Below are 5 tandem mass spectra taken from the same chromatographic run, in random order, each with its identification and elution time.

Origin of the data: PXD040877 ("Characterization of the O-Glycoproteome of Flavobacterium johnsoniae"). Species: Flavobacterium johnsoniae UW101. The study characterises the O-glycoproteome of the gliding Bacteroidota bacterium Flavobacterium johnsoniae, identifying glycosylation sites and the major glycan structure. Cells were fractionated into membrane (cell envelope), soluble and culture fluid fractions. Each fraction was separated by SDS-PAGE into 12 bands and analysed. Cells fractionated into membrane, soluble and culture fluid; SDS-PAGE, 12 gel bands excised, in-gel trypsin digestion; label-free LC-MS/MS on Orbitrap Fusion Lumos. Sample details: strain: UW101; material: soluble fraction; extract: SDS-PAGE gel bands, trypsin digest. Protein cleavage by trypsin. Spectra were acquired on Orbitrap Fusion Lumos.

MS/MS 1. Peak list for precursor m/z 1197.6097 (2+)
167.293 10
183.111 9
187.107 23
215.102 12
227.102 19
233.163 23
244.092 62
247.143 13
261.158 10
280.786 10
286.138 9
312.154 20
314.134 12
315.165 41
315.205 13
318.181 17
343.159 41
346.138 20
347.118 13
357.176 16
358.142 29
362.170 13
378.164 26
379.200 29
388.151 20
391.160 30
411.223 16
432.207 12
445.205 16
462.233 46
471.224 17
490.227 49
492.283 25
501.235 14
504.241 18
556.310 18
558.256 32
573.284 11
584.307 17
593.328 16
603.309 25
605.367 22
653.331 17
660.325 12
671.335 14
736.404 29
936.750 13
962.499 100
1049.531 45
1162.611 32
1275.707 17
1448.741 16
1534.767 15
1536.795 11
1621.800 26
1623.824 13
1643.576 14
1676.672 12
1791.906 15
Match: GADVFIGLSSGDILSPEMLLTMK (confidence 0.99)
Matched peaks:
* 379.200 = y3+
* 492.283 = y4+
* 605.367 = y5+
* 736.404 = y6+
* 962.499 = y8+
* 1049.531 = y9+
* 1162.611 = y10+
* 1275.707 = y11+
* 1534.767 = y14+
* 1621.800 = y15+
* 1791.906 = y17+
* 244.092 = b3+
* 343.159 = b4+
* 490.227 = b5+
* 603.309 = b6+
* 660.325 = b7+
* 362.170 = y3-NH3+
* 315.165 = a4+
* 462.233 = a5+
* 187.107 = internal DV-CO
* 215.102 = internal DV
* 227.102 = internal PE
* 233.163 = internal FI-CO
* 247.143 = internal VF
* 261.158 = internal FI
* 286.138 = internal ADV
* 314.134 = internal SPE
* 318.181 = internal FIG
* 347.118 = internal SSGD
* 358.142 = internal PEM
* 471.224 = internal PEML
* 584.307 = internal PEMLL
Recorded at 52.3 min

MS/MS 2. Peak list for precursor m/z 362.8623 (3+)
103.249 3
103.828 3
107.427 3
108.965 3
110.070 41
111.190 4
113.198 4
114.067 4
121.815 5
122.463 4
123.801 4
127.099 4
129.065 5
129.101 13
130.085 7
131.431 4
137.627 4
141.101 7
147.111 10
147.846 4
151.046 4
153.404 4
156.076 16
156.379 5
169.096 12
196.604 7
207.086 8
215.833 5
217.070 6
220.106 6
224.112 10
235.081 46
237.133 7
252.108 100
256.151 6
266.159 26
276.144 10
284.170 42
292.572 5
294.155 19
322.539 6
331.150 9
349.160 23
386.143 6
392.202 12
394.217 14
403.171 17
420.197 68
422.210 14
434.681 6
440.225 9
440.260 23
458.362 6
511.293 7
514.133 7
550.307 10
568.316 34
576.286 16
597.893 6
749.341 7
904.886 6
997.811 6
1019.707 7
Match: NHPAVGAGVHK (confidence 0.99)
Matched peaks:
* 147.111 = y1+
* 284.170 = y2+
* 440.260 = y4+
* 511.293 = y5+
* 256.151 = y5++
* 568.316 = y6+
* 252.108 = b2+
* 349.160 = b3+
* 420.197 = b4+
* 576.286 = b6+
* 129.101 = y1-H2O+
* 130.085 = y1-NH3+
* 266.159 = y2-H2O+
* 235.081 = b2-NH3+
* 331.150 = b3-H2O+
* 403.171 = b4-NH3+
* 224.112 = a2+
* 392.202 = a4+
* 129.065 = internal GA
* 141.101 = internal PA-CO
* 169.096 = internal PA
* 237.133 = internal VH
* 294.155 = internal GVH
* 110.070 = imm(H)
Recorded at 17.4 min

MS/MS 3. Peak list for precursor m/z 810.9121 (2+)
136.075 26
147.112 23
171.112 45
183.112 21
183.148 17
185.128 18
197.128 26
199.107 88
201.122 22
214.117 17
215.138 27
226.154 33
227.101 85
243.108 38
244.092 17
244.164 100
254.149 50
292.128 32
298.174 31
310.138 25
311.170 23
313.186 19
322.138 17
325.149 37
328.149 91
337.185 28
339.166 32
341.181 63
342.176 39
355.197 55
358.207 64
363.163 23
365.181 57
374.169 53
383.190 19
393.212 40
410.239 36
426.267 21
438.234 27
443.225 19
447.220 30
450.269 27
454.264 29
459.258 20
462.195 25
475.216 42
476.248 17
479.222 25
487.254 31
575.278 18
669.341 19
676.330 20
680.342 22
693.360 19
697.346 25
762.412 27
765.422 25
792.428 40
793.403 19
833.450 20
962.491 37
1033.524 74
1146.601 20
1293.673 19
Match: TPEFLAEAGYALNPK (confidence 0.99)
Matched peaks:
* 147.112 = y1+
* 244.164 = y2+
* 358.207 = y3+
* 762.412 = y7+
* 833.450 = y8+
* 962.491 = y9+
* 1033.524 = y10+
* 1146.601 = y11+
* 1293.673 = y12+
* 199.107 = b2+
* 328.149 = b3+
* 475.216 = b4+
* 226.154 = y2-H2O+
* 341.181 = y3-NH3+
* 454.264 = y4-NH3+
* 310.138 = b3-H2O+
* 171.112 = a2+
* 447.220 = a4+
* 292.128 = internal AGY
* 363.163 = internal AGYA
* 374.169 = internal PEF
* 487.254 = internal PEFL
* 136.075 = imm(Y)
Recorded at 38.4 min

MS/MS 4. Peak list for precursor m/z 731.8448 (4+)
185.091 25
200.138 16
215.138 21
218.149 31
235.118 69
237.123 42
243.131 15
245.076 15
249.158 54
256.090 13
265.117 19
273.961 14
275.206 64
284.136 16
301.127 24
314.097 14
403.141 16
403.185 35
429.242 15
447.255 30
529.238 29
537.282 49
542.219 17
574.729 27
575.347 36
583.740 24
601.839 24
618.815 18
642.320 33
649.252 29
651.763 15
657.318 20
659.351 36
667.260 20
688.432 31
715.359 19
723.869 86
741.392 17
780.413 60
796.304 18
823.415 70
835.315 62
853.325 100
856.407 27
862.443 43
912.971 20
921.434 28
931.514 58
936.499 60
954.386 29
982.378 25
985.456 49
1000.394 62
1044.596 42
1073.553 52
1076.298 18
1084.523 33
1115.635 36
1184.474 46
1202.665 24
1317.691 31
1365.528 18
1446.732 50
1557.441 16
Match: HPWMDEGFTTYIEDSALNELKGDKK (confidence 0.99)
Matched peaks:
* 275.206 = y2+
* 447.255 = y4+
* 575.347 = y5+
* 688.432 = y6+
* 931.514 = y8+
* 1044.596 = y9+
* 1115.635 = y10+
* 1202.665 = y11+
* 601.839 = y11++
* 1317.691 = y12+
* 659.351 = y12++
* 1446.732 = y13+
* 723.869 = y13++
* 780.413 = y14++
* 235.118 = b2+
* 667.260 = b5+
* 796.304 = b6+
* 853.325 = b7+
* 1000.394 = b8+
* 429.242 = y4-H2O+
* 715.359 = y13-NH3++
* 403.185 = b3-H2O+
* 649.252 = b5-H2O+
* 835.315 = b7-H2O+
* 982.378 = b8-H2O+
* 542.219 = b9-H2O++
* 1184.474 = b10-H2O+
* 215.138 = internal IE-CO
* 237.123 = internal TY-CO
* 243.131 = internal IE
* 245.076 = internal DE
* 265.117 = internal TY
* 284.136 = internal PW
* 403.141 = internal EDSA
Recorded at 39.3 min

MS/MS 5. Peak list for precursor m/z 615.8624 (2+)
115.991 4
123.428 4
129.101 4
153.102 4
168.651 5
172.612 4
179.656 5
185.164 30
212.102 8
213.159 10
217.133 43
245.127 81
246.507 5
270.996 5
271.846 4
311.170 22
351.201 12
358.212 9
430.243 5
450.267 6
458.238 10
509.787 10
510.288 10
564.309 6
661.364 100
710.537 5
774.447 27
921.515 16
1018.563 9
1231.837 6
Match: LVPFIPNVFGK (confidence 0.99)
Matched peaks:
* 351.201 = y3+
* 450.267 = y4+
* 564.309 = y5+
* 661.364 = y6+
* 774.447 = y7+
* 921.515 = y8+
* 1018.563 = y9+
* 509.787 = y9++
* 213.159 = b2+
* 129.101 = y1-H2O+
* 185.164 = a2+
* 212.102 = internal PN
* 217.133 = internal PF-CO
* 245.127 = internal PF
* 311.170 = internal PNV
* 358.212 = internal PFI
* 458.238 = internal PNVF
* 510.288 = y9++ 13C
Recorded at 43.5 min